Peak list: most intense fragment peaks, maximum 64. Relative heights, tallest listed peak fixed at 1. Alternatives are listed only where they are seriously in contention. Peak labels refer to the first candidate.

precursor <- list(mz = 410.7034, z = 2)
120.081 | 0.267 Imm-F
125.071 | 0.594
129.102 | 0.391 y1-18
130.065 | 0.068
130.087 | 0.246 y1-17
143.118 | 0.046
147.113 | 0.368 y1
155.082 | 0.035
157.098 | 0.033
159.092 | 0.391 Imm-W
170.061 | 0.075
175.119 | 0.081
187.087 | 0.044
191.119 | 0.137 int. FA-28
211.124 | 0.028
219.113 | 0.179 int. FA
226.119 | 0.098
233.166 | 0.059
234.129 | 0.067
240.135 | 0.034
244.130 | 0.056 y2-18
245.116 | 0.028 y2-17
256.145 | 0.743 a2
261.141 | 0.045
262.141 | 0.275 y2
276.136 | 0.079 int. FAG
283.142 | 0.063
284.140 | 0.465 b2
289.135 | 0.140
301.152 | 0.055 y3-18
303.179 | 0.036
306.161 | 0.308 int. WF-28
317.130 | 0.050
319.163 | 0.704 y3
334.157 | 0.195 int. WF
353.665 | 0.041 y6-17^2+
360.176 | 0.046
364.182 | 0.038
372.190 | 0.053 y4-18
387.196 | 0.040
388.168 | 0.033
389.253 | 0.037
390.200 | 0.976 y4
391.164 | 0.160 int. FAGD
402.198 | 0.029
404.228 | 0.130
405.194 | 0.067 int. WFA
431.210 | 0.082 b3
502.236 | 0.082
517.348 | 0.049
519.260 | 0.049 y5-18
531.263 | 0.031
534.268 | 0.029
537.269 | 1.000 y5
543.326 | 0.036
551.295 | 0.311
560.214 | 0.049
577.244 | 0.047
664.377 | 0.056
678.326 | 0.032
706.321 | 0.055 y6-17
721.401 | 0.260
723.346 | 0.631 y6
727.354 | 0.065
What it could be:
1. PWFAGDK (prob. 99%)
Modified residues: none; Chemical formula: C40H53N9O10; Precursor error: +0.9 ppm; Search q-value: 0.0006; Observed mass: 819.392 Da; Termini: one end was not made by the enzyme

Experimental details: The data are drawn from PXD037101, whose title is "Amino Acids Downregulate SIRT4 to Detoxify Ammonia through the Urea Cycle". The sample is from Mus musculus. Recorded for this sample: material: liver; extract: carbamyl-lysine peptide immunoenrichment. Proteins were digested with trypsin. The mass spectrometer used was Orbitrap Fusion Lumos, with HCD as the fragmentation method.